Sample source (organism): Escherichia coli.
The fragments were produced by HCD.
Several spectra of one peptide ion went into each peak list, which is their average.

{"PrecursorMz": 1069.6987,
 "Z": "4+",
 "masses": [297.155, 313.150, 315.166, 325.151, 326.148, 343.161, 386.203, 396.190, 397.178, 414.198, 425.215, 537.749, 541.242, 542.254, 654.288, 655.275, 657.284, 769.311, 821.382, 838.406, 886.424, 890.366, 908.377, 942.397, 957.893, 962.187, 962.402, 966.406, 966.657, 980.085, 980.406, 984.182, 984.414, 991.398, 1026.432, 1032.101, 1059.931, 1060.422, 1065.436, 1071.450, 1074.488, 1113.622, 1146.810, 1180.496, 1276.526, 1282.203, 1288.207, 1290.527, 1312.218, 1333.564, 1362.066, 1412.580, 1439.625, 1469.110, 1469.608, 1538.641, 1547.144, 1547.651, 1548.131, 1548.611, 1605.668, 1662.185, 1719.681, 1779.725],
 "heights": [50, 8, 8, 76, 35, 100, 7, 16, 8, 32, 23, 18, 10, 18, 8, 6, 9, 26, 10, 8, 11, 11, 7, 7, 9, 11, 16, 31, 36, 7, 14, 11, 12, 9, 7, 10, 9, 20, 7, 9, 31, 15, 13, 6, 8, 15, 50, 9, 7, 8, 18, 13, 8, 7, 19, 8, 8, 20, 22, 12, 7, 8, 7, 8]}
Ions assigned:
y4	542.25
y5 +D	657.28
y7 +TK	886.42
y9 +GM	1074.49
y9++	537.75
y10+++ +D	397.18
y16	1779.73
y16++	890.37
y18++ +SD	991.40
y19++ +H	1059.93
y28++	1469.61
y28+++	980.09
y30++ +GV	1547.65
y30+++	1032.10
y32++ +NN[Deamidated]	1662.19
y33++ +D	1719.68
y33+++	1146.81
y37+++	1288.21
b3 +ENV	343.16
b4 +A	414.20
b8	838.41
y30-H2O++	1538.64
b3-H2O	325.15
b4-H2O	396.19
b8-NH3	821.38
a3	315.17
a4	386.20
prec-NH3++++	1065.44
internal-PNN	326.15
internal-PNNV	425.22
internal-PNNVDN	654.29
y28+++ 13C	980.41
y19++ 13C	1060.42
y30++ 13C	1548.13
y30++ 13C2	1548.61
Potential peptides:
* ENVAPNNVDNN[Deamidated]GVN[Deamidated]TGSGGTMLHSDGSSMNNDGMTKDEEHK, about even
* ENVAPNNVDN[Deamidated]N[Deamidated]GVNTGSGGTMLHSDGSSMNNDGMTKDEEHK, less likely
* ENVAPNNVDN[Deamidated]NGVN[Deamidated]TGSGGTMLHSDGSSMNNDGMTKDEEHK, less likely
Same sequence; the site is what is uncertain.